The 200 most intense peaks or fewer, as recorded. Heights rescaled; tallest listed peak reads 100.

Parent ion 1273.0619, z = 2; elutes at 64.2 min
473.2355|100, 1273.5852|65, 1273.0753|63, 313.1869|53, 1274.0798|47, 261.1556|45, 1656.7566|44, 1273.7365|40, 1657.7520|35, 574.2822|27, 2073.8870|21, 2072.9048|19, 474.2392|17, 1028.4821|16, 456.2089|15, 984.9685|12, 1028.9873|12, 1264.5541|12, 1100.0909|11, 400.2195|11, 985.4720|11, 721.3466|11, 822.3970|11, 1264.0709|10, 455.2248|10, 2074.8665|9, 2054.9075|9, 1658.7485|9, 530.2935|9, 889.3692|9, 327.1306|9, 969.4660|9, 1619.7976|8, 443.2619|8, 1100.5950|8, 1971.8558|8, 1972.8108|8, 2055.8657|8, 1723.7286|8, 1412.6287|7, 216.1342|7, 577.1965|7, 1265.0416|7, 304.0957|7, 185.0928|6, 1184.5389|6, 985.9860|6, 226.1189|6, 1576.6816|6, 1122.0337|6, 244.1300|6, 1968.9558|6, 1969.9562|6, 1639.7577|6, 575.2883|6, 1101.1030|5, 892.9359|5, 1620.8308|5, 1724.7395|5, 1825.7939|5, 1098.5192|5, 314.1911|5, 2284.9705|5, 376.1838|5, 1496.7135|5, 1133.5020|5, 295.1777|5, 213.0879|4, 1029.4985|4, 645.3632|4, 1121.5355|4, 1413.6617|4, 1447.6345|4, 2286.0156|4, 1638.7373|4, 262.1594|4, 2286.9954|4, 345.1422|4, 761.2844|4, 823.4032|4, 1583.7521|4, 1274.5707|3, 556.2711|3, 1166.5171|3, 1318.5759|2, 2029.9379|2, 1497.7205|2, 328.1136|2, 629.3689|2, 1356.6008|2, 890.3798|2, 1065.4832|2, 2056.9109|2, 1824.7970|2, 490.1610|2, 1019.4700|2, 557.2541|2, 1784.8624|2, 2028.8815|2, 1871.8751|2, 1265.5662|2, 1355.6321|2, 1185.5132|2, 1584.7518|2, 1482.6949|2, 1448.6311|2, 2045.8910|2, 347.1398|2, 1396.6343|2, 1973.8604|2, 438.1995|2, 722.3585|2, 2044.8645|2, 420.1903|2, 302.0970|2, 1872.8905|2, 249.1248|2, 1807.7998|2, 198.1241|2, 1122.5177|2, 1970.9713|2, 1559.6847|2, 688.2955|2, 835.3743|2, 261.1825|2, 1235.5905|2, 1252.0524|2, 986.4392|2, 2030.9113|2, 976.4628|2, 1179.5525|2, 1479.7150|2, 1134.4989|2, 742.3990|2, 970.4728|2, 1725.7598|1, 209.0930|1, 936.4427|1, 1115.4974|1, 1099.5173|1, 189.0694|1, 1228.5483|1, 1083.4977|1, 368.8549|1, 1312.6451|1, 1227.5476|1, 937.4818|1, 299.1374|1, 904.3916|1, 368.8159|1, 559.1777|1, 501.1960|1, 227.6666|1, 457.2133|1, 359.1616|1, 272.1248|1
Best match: GMDADSPSKPFGGAEEFTFTPDNK, probability 99%
Mods: none
Chemical formula: C111H161N27O40S
Theoretical neutral mass: 2544.1115 Da
Mass error: -0.9 ppm
Bonds covered: 19 of 23
Source protein: Peptidase, S9C (Acylaminoacyl-peptidase) subfamily (MXAN_6601, Q1CY03)
Organism: Myxococcus xanthus
Measured neutral mass: 2544.109 Da
Stretches of unproven order: G1-M2, A4-D5, G13-A14, N23-K24
Assigned peaks: 185.0928 is internal SP; 189.0694 is b2; 198.1241 is internal SK-18; 213.0879 is internal PD; 216.1342 is internal SK; 244.1300 is y2-17; 249.1248 is internal FT; 261.1556 is y2; 262.1594 is y2+i; 272.1248 is internal SPS; 295.1777 is internal PSK-18; 302.0970 is internal DAD; 304.0957 is b3; 313.1869 is internal PSK; 314.1911 is internal PSK+i; 327.1306 is internal PDN; 359.1616 is y3-17; 376.1838 is y3; 400.2195 is internal SPSK; 455.2248 is y4-18; 456.2089 is y4-17; 457.2133 is y4-17+i; 473.2355 is y4; 474.2392 is y4+i; 490.1610 is b5; 556.2711 is y5-18; 557.2541 is y5-17; 559.1777 is b6-18; 574.2822 is y5; 575.2883 is y5+i; 577.1965 is b6; 721.3466 is y6; 761.2844 is b8; 822.3970 is y7; 823.4032 is y7+i; 889.3692 is b9; 890.3798 is b9+i; 892.9359 is y16^2; 904.3916 is b18-17^2; 936.4427 is y17^2; 969.4660 is y8; 970.4728 is y8+i; 976.4628 is y18-17^2; 984.9685 is y18^2; 985.4720 is y18^2+i; 986.4392 is b10; 1019.4700 is y19-18^2; 1028.4821 is y19^2; 1028.9873 is y19^2+i; 1098.5192 is y9; 1099.5173 is y9+i; 1115.4974 is b11-18; 1121.5355 is y21^2; 1122.0337 is y21^2+i; 1133.5020 is b11; 1134.4989 is b11+i; 1227.5476 is y10; 1228.5483 is y10+i; 1264.0709 is prec-18^2; 1264.5541 is prec-17^2; 1318.5759 is b14; 1355.6321 is y12; 1412.6287 is y13; 1447.6345 is b15; 1448.6311 is b15+i; 1559.6847 is y14; 1576.6816 is b16; 1638.7373 is y15-18; 1639.7577 is y15-17; 1656.7566 is y15; 1657.7520 is y15+i; 1658.7485 is y15+2i; 1723.7286 is b17; 1724.7395 is b17+i; 1784.8624 is y16; 1824.7970 is b18; 1871.8751 is y17; 1872.8905 is y17+i; 1968.9558 is y18; 1969.9562 is y18+i; 1970.9713 is y18+2i; 1971.8558 is b19; 2054.9075 is b20-18; 2055.8657 is b20-17; 2072.9048 is b20; 2284.9705 is b22

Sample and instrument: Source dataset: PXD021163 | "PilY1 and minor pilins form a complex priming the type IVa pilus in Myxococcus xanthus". The sample comes from Myxococcus xanthus DK 1622. Recorded for this sample: strain: DK1622 derivative. Protease for the digest: trypsin. Instrument for these spectra: Q Exactive.